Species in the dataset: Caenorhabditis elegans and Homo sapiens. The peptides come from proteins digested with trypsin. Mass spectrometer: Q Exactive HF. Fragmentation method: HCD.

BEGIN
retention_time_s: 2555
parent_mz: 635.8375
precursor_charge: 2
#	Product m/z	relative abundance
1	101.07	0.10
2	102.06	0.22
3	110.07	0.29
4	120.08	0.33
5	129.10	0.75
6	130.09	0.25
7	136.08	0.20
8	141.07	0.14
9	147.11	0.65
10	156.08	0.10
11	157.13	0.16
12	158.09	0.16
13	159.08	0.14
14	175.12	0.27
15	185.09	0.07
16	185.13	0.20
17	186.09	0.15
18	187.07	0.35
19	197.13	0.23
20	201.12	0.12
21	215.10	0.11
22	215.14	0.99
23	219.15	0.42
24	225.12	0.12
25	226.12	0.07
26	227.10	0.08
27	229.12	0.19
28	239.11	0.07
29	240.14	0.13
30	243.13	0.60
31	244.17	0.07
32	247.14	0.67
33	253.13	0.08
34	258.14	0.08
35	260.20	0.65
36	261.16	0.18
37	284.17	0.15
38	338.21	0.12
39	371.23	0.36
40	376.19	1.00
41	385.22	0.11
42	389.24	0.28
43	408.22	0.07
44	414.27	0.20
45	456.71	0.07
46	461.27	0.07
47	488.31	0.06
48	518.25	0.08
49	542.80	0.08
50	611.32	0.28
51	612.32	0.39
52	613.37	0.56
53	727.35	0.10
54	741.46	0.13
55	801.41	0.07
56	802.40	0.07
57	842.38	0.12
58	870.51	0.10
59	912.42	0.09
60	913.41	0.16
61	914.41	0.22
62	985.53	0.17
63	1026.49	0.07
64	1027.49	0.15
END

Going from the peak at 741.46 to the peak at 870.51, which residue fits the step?
Taking the difference yields 129.05, in agreement with glutamate (E), residue mass 129.04.

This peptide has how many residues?
A total of 11 residues.

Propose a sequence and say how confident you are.
GEVDEKPEIVR
Estimated probability: 99%

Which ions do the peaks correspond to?
y1+ (175.12) | y5+ (613.37) | y6+ (741.46) | y6++ (371.23) | y7+ (870.51) | y8+ (985.53) | y9++ (542.80) | b2+ (187.07) | y1-NH3+ (158.09) | a2+ (159.08) | a3+ (258.14) | immonium E (102.06)

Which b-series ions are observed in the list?
b2.

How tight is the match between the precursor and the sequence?
m/z (calc) = 635.8355; error = +3.1 ppm.

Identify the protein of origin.
Muscle M-line assembly protein unc-89 (unc-89, O01761, Caenorhabditis elegans), residues 4867 to 4877.

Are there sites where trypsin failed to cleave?
It has none.